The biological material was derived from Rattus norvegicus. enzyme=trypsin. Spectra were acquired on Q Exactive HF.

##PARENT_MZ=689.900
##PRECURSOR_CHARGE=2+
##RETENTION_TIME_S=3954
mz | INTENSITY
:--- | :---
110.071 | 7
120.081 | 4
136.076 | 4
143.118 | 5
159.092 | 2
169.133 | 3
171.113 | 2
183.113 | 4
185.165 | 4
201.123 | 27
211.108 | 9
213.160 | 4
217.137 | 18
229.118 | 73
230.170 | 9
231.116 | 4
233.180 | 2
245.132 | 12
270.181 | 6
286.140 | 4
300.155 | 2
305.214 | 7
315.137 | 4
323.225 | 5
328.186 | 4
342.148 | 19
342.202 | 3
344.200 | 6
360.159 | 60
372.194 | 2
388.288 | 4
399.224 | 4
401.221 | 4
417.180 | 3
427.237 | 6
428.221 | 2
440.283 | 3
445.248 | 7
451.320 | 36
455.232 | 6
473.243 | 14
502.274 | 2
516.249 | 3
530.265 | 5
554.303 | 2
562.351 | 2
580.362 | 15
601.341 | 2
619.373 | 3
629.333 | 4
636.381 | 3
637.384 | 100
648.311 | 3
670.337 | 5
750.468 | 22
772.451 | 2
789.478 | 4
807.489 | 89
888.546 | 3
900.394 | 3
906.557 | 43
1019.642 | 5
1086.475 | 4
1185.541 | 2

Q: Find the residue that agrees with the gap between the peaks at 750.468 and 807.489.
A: Taking the difference yields 57.021, in agreement with glycine (G), residue mass 57.021.

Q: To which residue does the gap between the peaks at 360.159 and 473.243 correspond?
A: For a gap of 113.084, the match is leucine or isoleucine (L/I), with residue mass 113.084.

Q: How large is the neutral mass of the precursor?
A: Taking the proton mass 1.00728 off the m/z and then multiplying by 2 gives 1377.785 Da.

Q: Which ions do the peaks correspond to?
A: y_1 451.320, y_2 580.362, y_3 637.384, y_4 750.468, y_5 807.489, y_6 906.557, y_7 1019.642, b_2 229.118, b_3 360.159, b_4 473.243, b_6 629.333, y_2-H2O 562.351, y_3-H2O 619.373, y_5-H2O 789.478, y_6-H2O 888.546, b_2-H2O 211.108, b_3-H2O 342.148, b_4-H2O 455.232, b_5-H2O 554.303, a_2 201.123, a_4 445.248, a_6 601.341, internal-GI-CO 143.118, internal-GI 171.113, internal-IV-CO 185.165, internal-IV 213.160, internal-MI-CO 217.137, internal-VM 231.116, internal-MI 245.132, internal-IVG 270.181, internal-IGE 300.155, internal-VMI 344.200, internal-MIVG 401.221, intact tag 305.214

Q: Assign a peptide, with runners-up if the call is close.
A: EVMIVGIGEK[TMTpro]
Probability: 99%
Other contenders: none close

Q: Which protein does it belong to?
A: ATP synthase F(1) complex subunit gamma, mitochondrial (Atp5f1c, P35435), residues 102 to 111 (shared; other genes: 1).